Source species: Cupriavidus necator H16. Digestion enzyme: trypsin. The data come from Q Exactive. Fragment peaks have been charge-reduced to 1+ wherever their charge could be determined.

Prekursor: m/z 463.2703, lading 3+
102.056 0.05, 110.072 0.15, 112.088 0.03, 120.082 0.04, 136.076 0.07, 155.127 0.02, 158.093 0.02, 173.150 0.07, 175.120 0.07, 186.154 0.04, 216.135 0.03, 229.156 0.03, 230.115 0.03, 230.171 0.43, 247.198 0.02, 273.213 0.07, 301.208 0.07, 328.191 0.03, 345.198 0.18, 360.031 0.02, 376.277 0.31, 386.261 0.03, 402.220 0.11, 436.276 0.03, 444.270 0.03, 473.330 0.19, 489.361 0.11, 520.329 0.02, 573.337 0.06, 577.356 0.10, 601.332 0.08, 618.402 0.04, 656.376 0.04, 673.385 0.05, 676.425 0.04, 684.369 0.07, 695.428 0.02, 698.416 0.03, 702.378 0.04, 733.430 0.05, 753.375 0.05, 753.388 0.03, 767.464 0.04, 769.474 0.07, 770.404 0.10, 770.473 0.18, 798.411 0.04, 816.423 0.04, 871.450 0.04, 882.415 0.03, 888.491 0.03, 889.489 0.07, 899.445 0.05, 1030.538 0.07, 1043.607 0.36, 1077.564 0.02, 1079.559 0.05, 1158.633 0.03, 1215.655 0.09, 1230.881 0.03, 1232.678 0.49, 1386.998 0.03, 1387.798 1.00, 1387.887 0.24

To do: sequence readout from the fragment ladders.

Neutral mass 1386.789 Da (precursor m/z 463.2703, 3+).

The y ions, taken from the C-terminus, build up from water plus a proton (19.018):
y1 376.277: +357.259 = K(+229.16)
y2 489.361: +113.084 = L/I
y3 618.402: +129.041 = E
y4 733.430: +115.028 = D
y? 1043.607: +310.177 = unidentified residues
Gap from the last y ion to MH+: 344.19 = D with the terminal +229.16

b series (read from the N-terminus; start 1.007, a proton):
b1 345.198: +344.191 = D with the terminal +229.16
b2 402.220: +57.022 = G
b? 770.404: +368.184 = unidentified residues
b? 899.445: +129.041 = E
From the last b ion to the whole peptide (MH+, less water): 470.34 = maybe K(+229.16) + L/I; order not shown

Joining the ladders at b 402.220 and y 733.430: 253.15 = maybe P + R; order not shown

Reading, N- to C-terminus: (tmt)-DG[253.15 Da]DELK(tmt) (unresolved stretches are given as masses). Any L could be I.

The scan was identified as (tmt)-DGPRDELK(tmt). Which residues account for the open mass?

253.15: PR, 253.154 by calculation
Calculated mass 1386.787 Da; observed 1386.789 Da.

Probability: 0.99
Matched peaks: precursor (1387.80); whole tag (230.17); y7 (1043.61); y1 (376.28); b1 (345.20); y2 (489.36); b2 (402.22); b5 (770.40); y4 (733.43); b5-17 (753.38); imm(E) (102.06); b6 (899.45); y3 (618.40); a6 (871.45); imm(R-17) (112.09); b6-17 (882.42); b4^2 (328.19)